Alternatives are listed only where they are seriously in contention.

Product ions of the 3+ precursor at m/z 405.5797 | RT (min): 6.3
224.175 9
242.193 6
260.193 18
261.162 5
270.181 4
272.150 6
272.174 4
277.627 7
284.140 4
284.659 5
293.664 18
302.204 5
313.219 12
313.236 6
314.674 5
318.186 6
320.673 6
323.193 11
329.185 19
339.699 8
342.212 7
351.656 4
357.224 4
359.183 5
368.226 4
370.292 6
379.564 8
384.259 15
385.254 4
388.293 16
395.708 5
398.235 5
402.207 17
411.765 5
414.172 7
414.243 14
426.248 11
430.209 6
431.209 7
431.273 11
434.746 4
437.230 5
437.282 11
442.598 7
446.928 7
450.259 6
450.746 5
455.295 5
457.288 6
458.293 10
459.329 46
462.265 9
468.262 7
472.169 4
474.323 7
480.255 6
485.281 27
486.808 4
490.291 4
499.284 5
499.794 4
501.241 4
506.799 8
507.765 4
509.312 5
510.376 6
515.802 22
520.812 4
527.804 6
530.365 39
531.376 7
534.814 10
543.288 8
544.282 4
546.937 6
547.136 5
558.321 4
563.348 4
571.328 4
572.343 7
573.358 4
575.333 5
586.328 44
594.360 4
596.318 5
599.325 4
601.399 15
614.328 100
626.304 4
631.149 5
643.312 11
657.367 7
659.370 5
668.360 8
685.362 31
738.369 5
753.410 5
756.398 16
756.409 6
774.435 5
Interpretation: AIRSGEAAAKLK 99%
Modifications: none | Molecular formula: C52H95N17O16 | Theoretical neutral mass: 1213.7143 Da | From protein: Cordon-bleu protein-like 1 (Cobll1, Q3UMF0) | Protein positions: 1233-1244
Assignments: {"y2": 260.193, "y3": 388.293, "y4": 459.329, "y5": 530.365, "y6": 601.399, "y10^2": 515.802, "y11^2": 572.343, "b5": 485.281, "b6": 614.328, "b7": 685.362, "b8": 756.398, "b11^2": 534.814, "y10-H2O^2": 506.799, "y11-H2O^2": 563.348, "b5-NH3": 468.262, "b6-H2O": 596.318, "a3": 313.236, "a5": 457.288, "a6": 586.328, "a7": 657.367, "internal AAAK": 342.212, "internal IRS": 357.224, "internal AAKL": 384.259, "internal IRSG": 414.243}

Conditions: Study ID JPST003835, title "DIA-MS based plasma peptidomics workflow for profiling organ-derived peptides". The origin of the sample is Mus musculus. The sample: material: kidney; extract: endogenous peptide extract. A protease was not used on the sample before the peptides were measured. Recorded on timsTOF HT.